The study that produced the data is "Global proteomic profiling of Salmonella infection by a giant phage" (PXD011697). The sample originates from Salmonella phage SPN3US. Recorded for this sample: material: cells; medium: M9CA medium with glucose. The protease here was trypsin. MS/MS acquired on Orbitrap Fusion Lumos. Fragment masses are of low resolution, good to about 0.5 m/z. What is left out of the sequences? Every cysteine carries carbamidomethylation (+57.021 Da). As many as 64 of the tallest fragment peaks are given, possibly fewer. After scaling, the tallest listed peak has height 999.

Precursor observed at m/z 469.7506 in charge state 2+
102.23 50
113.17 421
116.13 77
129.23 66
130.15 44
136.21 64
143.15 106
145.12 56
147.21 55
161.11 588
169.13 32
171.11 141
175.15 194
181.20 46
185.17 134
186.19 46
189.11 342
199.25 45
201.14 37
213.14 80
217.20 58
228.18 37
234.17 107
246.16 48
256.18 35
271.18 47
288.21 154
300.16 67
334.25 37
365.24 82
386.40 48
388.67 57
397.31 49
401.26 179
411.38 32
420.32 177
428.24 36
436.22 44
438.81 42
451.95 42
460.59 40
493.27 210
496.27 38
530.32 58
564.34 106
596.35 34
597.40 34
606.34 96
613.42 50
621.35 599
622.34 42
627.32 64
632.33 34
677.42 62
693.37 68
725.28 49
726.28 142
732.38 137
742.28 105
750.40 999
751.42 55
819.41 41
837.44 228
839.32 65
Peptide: TSEGYILR
Confidence: 99%
Formula: C41H67N11O14
Precursor error: -0.3 ppm
Intensity explained: 54%
Bond coverage: 7 of 7
Source protein: Putative virion structural protein 2 (SPN3US_0048, G5DEE1)
Precursor neutral mass: 937.487 Da
Residues whose order the peaks leave open: none
Marked peaks: 175.15 is y1; 288.21 is y2; 401.26 is y3; 564.34 is y4; 621.35 is y5; 750.40 is y6; 837.44 is y7; 189.11 is b2; 271.18 is y2-NH3; 732.38 is y6-H2O; 819.41 is y7-H2O; 171.11 is b2-H2O; 300.16 is b3-H2O; 161.11 is a2; 136.21 is imm(Y); 622.34 is y5+i; 751.42 is y6+i